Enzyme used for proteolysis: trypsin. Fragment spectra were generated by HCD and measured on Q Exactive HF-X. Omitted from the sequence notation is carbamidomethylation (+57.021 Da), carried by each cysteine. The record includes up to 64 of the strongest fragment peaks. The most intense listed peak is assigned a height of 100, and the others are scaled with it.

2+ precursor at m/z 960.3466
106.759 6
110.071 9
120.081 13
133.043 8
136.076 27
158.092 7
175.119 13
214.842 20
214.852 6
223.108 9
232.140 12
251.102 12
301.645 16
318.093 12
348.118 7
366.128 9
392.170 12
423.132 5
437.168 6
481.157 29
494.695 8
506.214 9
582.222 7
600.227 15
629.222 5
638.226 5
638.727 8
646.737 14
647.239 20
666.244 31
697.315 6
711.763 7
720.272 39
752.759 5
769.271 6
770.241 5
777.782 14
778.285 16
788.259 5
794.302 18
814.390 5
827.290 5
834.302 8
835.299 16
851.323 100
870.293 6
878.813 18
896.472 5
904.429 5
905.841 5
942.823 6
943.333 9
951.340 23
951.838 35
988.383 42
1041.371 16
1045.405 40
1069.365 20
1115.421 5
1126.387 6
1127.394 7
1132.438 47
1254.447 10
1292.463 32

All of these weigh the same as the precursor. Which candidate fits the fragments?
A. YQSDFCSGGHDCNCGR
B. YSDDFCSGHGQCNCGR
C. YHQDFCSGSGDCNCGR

Final answer: B, YSDDFCSGHGQCNCGR. Totals of matched b and y ions: 7 for A, 24 for B and 9 for C.

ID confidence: 0.99
Labelled peaks: 851.323 [y7]; 1132.438 [y10]; 988.383 [y8]; 1045.405 [y9]; 720.272 [y12^2]; 951.838 [prec-NH3^2]; 1292.463 [y11]; 666.244 [y5]; 481.157 [b4]; 136.076 [imm Y]; 951.340 [prec-H2O^2]; 647.239 [y11^2 M+1]; 1069.365 [b9]; 878.813 [y15^2]; 794.302 [y6]; 835.299 [y14^2]; 1041.371 [a9]; 778.285 [y13^2 M+1]; 777.782 [y13^2]; 646.737 [y11^2]; 120.081 [imm F]; 175.119 [y1]; 318.093 [internal SDD]; 251.102 [b2]; 232.140 [y2]; 392.170 [y3]; 1254.447 [b11]; 506.214 [y4]; 366.128 [b3]; 223.108 [a2]; 110.071 [imm H]; 494.695 [y8^2]; 133.043 [imm C(cam)]; 834.302 [y7-NH3]; 158.092 [y1-NH3]; 348.118 [b3-H2O]; 711.763 [y12-NH3^2]; 1127.394 [b10 M+1]; 1126.387 [b10]; 769.271 [y13-NH3^2]; 870.293 [y15-NH3^2]; 770.241 [b6-H2O]; 788.259 [b6]; 423.132 [internal DFC]; 638.226 [y11-NH3^2]